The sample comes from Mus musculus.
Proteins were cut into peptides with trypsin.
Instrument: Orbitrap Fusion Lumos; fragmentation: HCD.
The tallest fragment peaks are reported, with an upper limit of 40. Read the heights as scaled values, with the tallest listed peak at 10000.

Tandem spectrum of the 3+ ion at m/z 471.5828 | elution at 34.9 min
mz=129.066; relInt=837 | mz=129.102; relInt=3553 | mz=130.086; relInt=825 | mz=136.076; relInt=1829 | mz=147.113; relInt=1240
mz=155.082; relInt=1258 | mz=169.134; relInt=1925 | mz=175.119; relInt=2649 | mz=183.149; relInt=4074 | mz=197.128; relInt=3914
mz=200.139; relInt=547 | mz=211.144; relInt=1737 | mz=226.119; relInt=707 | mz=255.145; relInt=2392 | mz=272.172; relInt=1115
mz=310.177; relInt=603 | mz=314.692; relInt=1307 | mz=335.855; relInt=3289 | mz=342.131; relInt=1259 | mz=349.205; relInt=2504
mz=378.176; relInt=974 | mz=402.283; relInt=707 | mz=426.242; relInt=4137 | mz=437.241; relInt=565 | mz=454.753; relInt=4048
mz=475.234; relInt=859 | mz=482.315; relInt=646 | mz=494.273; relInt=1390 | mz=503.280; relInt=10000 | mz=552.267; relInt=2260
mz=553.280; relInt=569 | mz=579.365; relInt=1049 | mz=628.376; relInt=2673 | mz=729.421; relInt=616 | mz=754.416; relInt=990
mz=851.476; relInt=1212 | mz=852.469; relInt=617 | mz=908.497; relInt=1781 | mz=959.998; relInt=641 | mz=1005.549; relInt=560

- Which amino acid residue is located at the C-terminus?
  R, arginine.

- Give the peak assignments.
  175.119 is y1 +R, 402.283 is y3 +VK, 628.376 is y5 +PE, 314.692 is y5++, 475.234 is y8++ +PGS[Phospho], 552.267 is y10++ +PG, 197.128 is b2 +VP, 349.205 is y6-H3PO4++, 754.416 is y7-H3PO4, 851.476 is y8-H3PO4, 426.242 is y8-H3PO4++, 908.497 is y9-H3PO4, 454.753 is y9-H3PO4++, 1005.549 is y10-H3PO4, 503.280 is y10-H3PO4++, 169.134 is a2, 155.082 is internal-PG, 183.149 is internal-PL-CO, 211.144 is internal-PL

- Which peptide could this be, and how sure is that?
  VPLPGPGS[Phospho]PEVKR
Match confidence: confident

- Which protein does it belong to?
  Caskin-1 (Caskin1, Q6P9K8), residues 1252 to 1264.

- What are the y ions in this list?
  y1, y3, y5, y8 and y10.